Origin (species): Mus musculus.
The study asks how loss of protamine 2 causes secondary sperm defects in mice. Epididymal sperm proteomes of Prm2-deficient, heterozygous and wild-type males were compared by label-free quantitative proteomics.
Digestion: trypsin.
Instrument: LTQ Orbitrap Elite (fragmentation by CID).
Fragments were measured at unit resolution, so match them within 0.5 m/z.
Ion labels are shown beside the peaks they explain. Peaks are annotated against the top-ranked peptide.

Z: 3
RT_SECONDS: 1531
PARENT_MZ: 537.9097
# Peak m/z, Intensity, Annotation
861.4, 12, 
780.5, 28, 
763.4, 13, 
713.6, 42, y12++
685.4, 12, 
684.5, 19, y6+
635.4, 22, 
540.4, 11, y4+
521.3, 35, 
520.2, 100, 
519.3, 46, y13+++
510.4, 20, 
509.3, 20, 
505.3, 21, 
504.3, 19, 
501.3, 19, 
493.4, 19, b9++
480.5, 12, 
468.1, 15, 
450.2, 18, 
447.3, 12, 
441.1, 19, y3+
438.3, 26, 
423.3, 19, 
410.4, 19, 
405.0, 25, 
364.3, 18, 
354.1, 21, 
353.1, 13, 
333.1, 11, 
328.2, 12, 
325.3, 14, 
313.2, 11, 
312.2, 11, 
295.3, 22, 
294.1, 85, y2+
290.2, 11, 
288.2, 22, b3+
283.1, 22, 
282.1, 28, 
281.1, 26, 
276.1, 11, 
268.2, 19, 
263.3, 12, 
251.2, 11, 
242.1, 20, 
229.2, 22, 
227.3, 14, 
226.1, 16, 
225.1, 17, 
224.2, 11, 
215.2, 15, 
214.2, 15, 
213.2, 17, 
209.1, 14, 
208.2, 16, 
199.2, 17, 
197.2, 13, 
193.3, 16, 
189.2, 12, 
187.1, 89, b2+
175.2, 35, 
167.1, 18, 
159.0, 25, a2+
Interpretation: GETM(+15.99)DLQHGSVFM(+15.99)K
Confidence: 0.98
PTMs: oxidation on M4 and oxidation on M13
Matched intensity: 27%
Bond coverage: 8 of 13
Species: Mus musculus
Measured neutral mass: 1610.707 Da
Order taken from the database: M4-H8, M13-K14